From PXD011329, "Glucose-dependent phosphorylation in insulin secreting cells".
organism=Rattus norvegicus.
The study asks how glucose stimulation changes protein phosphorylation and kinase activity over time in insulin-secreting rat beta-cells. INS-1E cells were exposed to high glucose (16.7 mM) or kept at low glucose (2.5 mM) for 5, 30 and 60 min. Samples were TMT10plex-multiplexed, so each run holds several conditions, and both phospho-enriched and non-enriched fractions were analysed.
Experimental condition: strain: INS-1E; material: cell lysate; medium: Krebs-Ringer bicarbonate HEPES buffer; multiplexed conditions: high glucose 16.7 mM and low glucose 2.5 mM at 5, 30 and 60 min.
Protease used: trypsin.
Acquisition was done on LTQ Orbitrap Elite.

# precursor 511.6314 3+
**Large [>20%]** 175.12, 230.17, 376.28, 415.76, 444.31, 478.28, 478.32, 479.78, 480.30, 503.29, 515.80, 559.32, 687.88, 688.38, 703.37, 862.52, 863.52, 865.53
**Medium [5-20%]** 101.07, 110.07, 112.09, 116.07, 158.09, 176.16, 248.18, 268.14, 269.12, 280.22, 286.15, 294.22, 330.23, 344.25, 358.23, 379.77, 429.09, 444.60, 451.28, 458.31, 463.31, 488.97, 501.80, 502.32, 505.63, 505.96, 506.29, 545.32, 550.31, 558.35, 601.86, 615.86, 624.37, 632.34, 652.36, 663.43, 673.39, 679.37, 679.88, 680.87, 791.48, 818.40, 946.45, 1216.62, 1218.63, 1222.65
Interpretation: [+229.1629]-K[+229.1629]QDAESLQR (99%)
PTMs: a TMT 6/10/11-plex tag on the N-terminus and a TMT 6/10/11-plex tag on K1
Calculated mass: 1531.8724 Da
Cleavages seen: 8 of 8
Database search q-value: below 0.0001
Residues whose order the peaks leave open: none
Fragment matches:
175.12 → y1
503.29 → y4
632.34 → y5
703.37 → y6
818.40 → y7
946.45 → y8
294.22 → b1++
415.76 → b3++
451.28 → b4++
515.80 → b5++
559.32 → b6++
615.86 → b7++
679.88 → b8++
158.09 → y1-NH3
286.15 → y2-NH3
550.31 → b6-H2O++
505.63 → p-H2O+++
505.96 → p-NH3+++
101.07 → immonium Q
112.09 → immonium R-NH3
230.17 → tag ion
506.29 → p-NH3+++ 13C